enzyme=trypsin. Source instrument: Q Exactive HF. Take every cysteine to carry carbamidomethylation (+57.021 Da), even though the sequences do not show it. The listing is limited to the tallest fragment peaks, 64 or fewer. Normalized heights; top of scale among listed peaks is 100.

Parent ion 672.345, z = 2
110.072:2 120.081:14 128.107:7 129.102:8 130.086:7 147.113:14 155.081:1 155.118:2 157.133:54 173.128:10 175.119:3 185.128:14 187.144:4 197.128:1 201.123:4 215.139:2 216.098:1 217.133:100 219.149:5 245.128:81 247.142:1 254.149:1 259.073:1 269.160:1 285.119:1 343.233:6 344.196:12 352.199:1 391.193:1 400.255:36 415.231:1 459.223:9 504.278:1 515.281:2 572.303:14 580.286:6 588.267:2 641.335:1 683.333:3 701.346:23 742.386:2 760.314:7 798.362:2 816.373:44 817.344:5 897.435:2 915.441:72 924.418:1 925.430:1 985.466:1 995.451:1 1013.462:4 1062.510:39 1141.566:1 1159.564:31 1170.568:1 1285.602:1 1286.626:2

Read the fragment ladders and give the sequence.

The precursor's neutral mass is 1342.675 Da, given m/z 672.345 and charge 2+.

Start at 19.018 (water plus a proton) and follow the y series from the C-terminus:
y1 147.113: +128.095 = K
y3 343.233: +196.120 = a gap that could be P + V
y4 400.255: +57.022 = G
y5 515.281: +115.026 = D
y6 572.303: +57.022 = G
y7 701.346: +129.043 = E
y8 816.373: +115.027 = D
y9 915.441: +99.068 = V
y10 1062.510: +147.069 = F
y11 1159.564: +97.054 = P
End of the y ladder to MH+: 184.12 = a gap that could be A + L/I

Combined: <gap 184.12>PFVDEGDG<gap 196.120>K. These steps give only the mass of each gap.

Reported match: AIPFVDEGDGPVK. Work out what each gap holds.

Gap 184.12 -> AI (184.121)
Gap 196.120 -> PV (196.121)
Its calculated mass is 1342.677 Da, and the precursor gives 1342.675.

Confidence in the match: 99%
Identified fragments:
y1 +K	147.113
y3 +PV	343.233
y4 +G	400.255
y5 +D	515.281
y6 +G	572.303
y7 +E	701.346
y8 +D	816.373
y9 +V	915.441
y10 +F	1062.510
y11 +P	1159.564
y11++	580.286
b2 +AI	185.128
y1-H2O	129.102
y1-NH3	130.086
y7-H2O	683.333
y8-H2O	798.362
y9-H2O	897.435
a2	157.133
internal GP	155.081
internal PV	197.128
internal PF-CO	217.133
internal FV-CO	219.149
internal PF	245.128
internal FV	247.142
internal GPV	254.149
internal PFV	344.196
internal PFVD	459.223
internal PFVDE	588.267
immonium F	120.081
Looks chimeric with: VTGGSITLDGEELTHLSER [z=3] - y1 175.119, b2 201.123, y3 391.193, y4 504.278, y5 641.335, y6 742.386, y10 1170.568, y11 1285.602